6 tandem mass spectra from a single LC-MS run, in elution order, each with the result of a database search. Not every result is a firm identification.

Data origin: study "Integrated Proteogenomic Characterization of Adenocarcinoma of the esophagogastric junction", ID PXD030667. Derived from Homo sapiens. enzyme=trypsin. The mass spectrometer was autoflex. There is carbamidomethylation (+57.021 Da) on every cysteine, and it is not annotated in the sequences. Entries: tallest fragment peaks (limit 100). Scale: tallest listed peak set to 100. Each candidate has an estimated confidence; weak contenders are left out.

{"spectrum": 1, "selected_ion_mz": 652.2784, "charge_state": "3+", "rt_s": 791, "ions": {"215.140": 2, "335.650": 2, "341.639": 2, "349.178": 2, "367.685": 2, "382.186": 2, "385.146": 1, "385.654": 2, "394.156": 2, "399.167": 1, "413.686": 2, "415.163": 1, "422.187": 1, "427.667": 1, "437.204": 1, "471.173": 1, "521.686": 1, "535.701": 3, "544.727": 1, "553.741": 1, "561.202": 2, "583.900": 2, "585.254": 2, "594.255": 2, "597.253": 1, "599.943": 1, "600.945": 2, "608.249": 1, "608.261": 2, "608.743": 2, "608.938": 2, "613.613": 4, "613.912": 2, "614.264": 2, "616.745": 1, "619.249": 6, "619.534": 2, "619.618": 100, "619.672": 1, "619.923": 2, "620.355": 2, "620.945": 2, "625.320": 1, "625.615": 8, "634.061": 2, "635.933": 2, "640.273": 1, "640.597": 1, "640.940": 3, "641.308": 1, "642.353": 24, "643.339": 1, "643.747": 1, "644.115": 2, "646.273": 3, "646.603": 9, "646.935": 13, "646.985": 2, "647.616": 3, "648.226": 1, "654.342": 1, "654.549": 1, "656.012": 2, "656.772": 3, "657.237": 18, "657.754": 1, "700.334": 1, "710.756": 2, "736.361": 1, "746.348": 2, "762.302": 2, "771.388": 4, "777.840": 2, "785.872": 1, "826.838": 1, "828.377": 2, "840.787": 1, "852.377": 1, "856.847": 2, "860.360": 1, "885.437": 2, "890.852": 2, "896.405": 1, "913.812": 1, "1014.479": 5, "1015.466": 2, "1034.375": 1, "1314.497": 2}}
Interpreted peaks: 642.35 [y5]; 771.39 [y6]; 885.44 [y7]; 1014.48 [y8]; 341.64 [b5^2]; 385.15 [b6^2]; 471.17 [b8^2]; 535.70 [b9^2]; 657.24 [b11^2]; 762.30 [b13^2]; 890.85 [b15^2]; 625.32 [y5-NH3]; 585.25 [y10-NH3^2]; 422.19 [b8-H3PO4^2]; 608.25 [b11-H3PO4^2]; 648.23 [b11-H2O^2]; 656.77 [b12-H3PO4^2]; 619.62 [precursor-H3PO4^3]; 646.27 [precursor-H2O^3]; 646.60 [precursor-NH3^3]; 646.94 [precursor-NH3^3 M+1]
Peptide: S(+79.97)RSRDSGDENEPIQER (confidence 0.40); or SRS(+79.97)RDSGDENEPIQER (confidence 0.35); or SRSRDS(+79.97)GDENEPIQER (confidence 0.20)
The peaks do not settle the modification site.

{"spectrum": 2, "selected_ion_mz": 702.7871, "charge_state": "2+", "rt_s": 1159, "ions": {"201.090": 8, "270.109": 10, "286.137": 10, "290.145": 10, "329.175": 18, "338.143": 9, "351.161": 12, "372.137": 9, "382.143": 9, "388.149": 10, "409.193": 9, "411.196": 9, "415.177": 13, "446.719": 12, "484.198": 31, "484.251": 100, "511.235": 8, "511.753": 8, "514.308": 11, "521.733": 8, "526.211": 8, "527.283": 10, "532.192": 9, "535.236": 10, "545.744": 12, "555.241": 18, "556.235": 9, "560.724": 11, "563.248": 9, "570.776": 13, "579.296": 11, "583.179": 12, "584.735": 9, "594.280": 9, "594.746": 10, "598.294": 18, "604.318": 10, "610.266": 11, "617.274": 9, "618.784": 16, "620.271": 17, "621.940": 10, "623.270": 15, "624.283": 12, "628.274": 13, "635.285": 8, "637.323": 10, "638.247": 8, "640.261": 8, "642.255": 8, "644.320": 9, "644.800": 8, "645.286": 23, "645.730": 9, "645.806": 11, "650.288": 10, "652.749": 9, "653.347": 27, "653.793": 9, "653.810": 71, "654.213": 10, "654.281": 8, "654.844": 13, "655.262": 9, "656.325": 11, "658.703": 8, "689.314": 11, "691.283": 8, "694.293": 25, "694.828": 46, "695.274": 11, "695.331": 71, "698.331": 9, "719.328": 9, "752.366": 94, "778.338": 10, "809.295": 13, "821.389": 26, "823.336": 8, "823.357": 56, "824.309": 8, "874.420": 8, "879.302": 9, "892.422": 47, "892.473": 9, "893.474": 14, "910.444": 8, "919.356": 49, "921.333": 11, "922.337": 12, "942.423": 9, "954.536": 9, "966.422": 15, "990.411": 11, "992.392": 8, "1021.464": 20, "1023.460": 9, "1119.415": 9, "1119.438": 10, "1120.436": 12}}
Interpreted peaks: 290.15 [y2]; 484.25 [y4]; 598.29 [y5]; 752.37 [y7]; 919.36 [y8]; 990.41 [y9]; 1119.44 [y10]; 286.14 [b3]; 415.18 [b4]; 921.33 [b9]; 821.39 [y8-H3PO4]; 411.20 [y8-H3PO4^2]; 892.42 [y9-H3PO4]; 446.72 [y9-H3PO4^2]; 1021.46 [y10-H3PO4]; 511.24 [y10-H3PO4^2]; 555.24 [b6-H3PO4]; 823.36 [b9-H3PO4]; 653.81 [precursor-H3PO4^2]; 694.29 [precursor-NH3^2]; 922.34 [b9 M+1]; 1120.44 [y10 M+1]
Peptide: ADVEAS(+79.97)PGNPPDR (confidence 0.99)

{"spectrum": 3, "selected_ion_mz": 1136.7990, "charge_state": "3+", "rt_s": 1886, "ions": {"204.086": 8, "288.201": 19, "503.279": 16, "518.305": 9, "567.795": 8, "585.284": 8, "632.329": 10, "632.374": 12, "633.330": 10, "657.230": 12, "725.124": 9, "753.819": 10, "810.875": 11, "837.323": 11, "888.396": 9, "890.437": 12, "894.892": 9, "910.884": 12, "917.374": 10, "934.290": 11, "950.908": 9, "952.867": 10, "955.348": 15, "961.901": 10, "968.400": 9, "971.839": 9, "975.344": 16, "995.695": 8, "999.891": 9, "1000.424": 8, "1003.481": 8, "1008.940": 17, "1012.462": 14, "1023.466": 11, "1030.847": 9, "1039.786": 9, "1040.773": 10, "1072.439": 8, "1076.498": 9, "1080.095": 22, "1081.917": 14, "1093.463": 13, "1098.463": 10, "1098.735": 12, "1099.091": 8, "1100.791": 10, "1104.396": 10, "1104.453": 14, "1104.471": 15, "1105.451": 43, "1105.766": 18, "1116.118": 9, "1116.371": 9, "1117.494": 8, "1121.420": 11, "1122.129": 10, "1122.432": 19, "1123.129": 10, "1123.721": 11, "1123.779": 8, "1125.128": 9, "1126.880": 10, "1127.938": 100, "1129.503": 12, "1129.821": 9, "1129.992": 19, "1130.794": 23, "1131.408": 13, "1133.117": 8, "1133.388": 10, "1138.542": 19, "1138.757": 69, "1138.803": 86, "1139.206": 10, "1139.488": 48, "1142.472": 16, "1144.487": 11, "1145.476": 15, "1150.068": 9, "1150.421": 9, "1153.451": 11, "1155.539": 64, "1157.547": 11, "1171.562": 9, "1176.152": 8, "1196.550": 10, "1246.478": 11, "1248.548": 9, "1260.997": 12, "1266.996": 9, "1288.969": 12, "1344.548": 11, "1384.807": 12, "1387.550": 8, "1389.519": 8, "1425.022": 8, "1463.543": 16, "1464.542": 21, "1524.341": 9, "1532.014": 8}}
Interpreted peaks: 288.20 [y2]; 632.33 [y6]; 1003.48 [y10]; 1144.49 [y21^2]; 1121.42 [b10]; 952.87 [b17^2]; 1288.97 [b23^2]; 1023.47 [b10-H3PO4]; 968.40 [b18-H3PO4^2]; 1130.79 [precursor-H2O^3]
Peptide: T(+79.97)AM(+15.99)STPHVAEPAENEQDEQDENGAEASADLR (confidence 0.30); or TAM(+15.99)ST(+79.97)PHVAEPAENEQDEQDENGAEASADLR (confidence 0.15); or TAM(+15.99)S(+79.97)TPHVAEPAENEQDEQDENGAEASADLR (confidence 0.15); or something unlisted (confidence 0.40)
The peaks do not settle the modification site.

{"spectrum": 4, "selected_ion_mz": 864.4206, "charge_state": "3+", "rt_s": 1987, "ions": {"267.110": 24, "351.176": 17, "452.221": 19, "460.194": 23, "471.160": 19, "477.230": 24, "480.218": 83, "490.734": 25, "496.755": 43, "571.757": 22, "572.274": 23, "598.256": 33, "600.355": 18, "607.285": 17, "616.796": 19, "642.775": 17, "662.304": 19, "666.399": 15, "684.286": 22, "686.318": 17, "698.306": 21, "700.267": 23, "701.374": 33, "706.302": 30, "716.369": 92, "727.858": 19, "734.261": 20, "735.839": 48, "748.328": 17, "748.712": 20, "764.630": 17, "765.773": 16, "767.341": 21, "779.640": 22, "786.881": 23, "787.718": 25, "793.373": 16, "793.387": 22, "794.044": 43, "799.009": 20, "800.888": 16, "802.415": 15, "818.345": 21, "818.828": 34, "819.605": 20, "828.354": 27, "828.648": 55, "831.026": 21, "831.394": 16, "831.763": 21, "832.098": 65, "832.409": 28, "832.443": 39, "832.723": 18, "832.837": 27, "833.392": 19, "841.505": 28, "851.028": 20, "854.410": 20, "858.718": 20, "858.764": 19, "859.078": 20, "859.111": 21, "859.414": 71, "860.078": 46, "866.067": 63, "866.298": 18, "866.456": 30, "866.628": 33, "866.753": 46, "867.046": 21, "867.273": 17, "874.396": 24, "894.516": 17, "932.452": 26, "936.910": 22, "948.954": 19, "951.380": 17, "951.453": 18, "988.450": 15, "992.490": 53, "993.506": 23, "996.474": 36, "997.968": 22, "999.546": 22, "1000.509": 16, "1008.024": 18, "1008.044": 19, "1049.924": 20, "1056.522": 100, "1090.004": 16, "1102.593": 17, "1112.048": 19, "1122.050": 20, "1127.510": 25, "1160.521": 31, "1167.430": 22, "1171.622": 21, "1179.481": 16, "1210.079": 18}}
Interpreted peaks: 600.36 [y5]; 767.34 [y6]; 992.49 [y8]; 496.76 [y8^2]; 716.37 [y13^2]; 802.42 [y15^2]; 1056.52 [y21^2]; 793.39 [y23^3]; 831.39 [y24^3]; 351.18 [b3]; 480.22 [b4]; 706.30 [b6]; 874.40 [b8]; 988.45 [b10]; 1160.52 [b12]; 996.47 [b20^2]; 894.52 [y8-H3PO4]; 1112.05 [y22-H2O^2]; 571.76 [b12-H2O^2]; 452.22 [a4]; 831.76 [precursor-H3PO4^3]; 858.76 [precursor-NH3^3]
Peptide: VNHEPEPAGGATPGATLPKS(+79.97)PSQLR (confidence 0.80); or VNHEPEPAGGATPGATLPKSPS(+79.97)QLR (confidence 0.10)
The peaks do not settle the modification site.

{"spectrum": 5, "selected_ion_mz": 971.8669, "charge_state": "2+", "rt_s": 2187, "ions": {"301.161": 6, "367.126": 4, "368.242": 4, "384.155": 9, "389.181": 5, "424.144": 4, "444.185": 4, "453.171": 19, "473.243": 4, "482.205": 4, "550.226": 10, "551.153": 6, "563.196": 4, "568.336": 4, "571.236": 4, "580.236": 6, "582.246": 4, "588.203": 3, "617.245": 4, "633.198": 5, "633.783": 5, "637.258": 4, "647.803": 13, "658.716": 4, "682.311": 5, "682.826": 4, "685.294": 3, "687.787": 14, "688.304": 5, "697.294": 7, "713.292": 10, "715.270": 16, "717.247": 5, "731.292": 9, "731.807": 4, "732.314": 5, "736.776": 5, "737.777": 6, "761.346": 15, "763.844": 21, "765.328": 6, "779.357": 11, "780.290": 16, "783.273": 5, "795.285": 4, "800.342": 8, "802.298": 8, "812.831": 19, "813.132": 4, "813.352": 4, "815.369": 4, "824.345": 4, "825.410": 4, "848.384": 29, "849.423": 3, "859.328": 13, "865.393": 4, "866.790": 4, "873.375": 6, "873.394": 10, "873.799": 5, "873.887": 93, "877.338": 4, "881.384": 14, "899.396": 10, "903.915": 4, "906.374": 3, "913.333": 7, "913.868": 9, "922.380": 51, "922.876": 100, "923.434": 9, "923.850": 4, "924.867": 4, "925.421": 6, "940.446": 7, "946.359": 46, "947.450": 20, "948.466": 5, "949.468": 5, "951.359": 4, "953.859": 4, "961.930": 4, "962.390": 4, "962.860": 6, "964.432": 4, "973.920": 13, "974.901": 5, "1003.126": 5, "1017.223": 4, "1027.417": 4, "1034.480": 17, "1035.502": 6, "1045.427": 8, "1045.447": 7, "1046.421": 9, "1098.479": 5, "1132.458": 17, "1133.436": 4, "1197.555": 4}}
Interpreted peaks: 715.27 [y7]; 859.33 [y9]; 946.36 [y10]; 1045.43 [y11]; 1132.46 [y12]; 780.29 [y15^2]; 384.16 [b3]; 551.15 [b4]; 301.16 [y3-H3PO4]; 473.24 [y5-H3PO4]; 761.35 [y9-H3PO4]; 848.38 [y10-H3PO4]; 947.45 [y11-H3PO4]; 1027.42 [y11-H2O]; 1034.48 [y12-H3PO4]; 1197.56 [y13-H3PO4]; 647.80 [y14-H3PO4^2]; 687.79 [y14-H2O^2]; 812.83 [y16-H3PO4^2]; 453.17 [b4-H3PO4]; 550.23 [b5-H3PO4]; 713.29 [b6-H3PO4]; 899.40 [b8-H3PO4]; 922.88 [precursor-H3PO4^2]; 962.86 [precursor-H2O^2]; 1046.42 [y11 M+1]
Peptide: GYYS(+79.97)PYSVSGSGSTAGS(+79.97)R (confidence 0.85); or GYYS(+79.97)PYSVSGSGST(+79.97)AGSR (confidence 0.05)
The peaks do not settle the modification site.

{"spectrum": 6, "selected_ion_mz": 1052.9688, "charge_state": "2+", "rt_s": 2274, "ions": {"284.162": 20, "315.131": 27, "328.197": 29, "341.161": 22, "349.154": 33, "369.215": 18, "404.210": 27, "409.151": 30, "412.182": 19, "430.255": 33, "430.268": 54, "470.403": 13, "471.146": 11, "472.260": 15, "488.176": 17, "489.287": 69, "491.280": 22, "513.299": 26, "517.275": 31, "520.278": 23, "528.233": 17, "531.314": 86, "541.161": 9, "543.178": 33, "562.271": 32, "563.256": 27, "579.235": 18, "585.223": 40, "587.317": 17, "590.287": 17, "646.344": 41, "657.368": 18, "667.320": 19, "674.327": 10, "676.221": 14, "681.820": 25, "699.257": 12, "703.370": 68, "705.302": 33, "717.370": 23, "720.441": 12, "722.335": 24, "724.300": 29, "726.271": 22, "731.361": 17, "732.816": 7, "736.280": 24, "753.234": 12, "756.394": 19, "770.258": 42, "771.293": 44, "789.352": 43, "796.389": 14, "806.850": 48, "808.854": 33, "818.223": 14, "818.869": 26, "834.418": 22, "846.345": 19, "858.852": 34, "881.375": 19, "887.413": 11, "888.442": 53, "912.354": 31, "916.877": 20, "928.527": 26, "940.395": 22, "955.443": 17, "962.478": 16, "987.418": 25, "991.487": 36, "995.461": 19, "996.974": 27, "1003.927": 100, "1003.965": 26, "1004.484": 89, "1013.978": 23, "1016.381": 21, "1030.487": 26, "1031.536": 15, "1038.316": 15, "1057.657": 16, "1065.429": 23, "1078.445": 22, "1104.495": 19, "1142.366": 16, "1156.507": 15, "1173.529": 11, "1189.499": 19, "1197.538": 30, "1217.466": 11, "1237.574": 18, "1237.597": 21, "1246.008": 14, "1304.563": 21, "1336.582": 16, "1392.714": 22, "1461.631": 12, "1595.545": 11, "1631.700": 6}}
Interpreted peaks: 430.27 [y4]; 531.31 [y5]; 646.34 [y6]; 717.37 [y7]; 888.44 [y9]; 1104.50 [y11]; 916.88 [y17^2]; 517.28 [b5]; 703.37 [b7]; 834.42 [b8]; 1217.47 [b11]; 513.30 [y5-H2O]; 1173.53 [y12-H3PO4]; 1304.56 [y13-H3PO4]; 789.35 [b16-H3PO4^2]; 887.41 [b18-H3PO4^2]; 1003.97 [precursor-H3PO4^2]
Peptide: KGSMISVMS(+79.97)SEGNADTPVSK (confidence 0.95)